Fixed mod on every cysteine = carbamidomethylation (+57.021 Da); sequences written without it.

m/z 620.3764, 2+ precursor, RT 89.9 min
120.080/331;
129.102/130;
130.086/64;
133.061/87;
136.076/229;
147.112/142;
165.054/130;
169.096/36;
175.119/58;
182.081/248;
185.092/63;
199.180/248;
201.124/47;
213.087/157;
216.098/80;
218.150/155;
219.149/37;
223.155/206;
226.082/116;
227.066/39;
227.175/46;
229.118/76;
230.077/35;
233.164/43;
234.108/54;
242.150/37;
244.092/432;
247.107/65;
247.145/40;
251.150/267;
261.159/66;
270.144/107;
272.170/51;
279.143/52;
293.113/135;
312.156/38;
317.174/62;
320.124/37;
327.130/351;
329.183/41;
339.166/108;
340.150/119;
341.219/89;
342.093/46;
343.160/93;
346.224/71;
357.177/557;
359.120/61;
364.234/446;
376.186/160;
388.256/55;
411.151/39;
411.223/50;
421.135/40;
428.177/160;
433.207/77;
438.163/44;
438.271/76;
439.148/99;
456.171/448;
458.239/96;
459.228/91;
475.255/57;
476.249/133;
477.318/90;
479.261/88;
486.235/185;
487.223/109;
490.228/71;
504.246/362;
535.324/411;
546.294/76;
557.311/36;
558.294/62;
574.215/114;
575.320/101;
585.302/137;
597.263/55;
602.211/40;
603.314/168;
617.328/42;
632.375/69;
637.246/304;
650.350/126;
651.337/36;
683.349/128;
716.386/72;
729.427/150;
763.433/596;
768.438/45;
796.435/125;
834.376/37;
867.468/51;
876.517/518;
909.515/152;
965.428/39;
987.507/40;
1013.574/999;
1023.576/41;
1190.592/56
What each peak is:
- y9, 1013.574
- y7, 763.433
- y8, 876.517
- b3, 364.234
- y5, 535.324
- imm F, 120.080
- a2, 199.180
- int. IDF, 376.186
- y2, 218.150
- b8, 909.515
- y1, 147.112
- y1-H2O, 129.102
- y6, 650.350
- b4, 477.318
- int. HIID, 479.261
- int. IDFG, 433.207
- b3-H2O, 346.224
- y1-NH3, 130.086
- y4, 388.256
- y2-NH3, 201.124
- b2, 227.175
- int. GLA, 242.150
- int. DFG, 320.124
ID: IIHIIDFGLAK
Posterior probability: 0.99
Mods: none
Calculated mass: 1238.7387 Da
Error: -0.4 ppm
Explained intensity: 37%
Backbone bonds with an ion: 9 of 10
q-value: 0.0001
Observed mass: 1238.738 Da
Order not shown by the fragments: none

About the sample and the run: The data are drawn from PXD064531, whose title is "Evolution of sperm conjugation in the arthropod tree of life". Sample conditions: organism: Cuerna striata; material: spermatostyles (pooled from several males); extract: SDS-PAGE gel slice, in-gel tryptic digest; fraction: gel slice 3. Proteins were subjected to digestion with trypsin. The measurements were made on Orbitrap Fusion Lumos.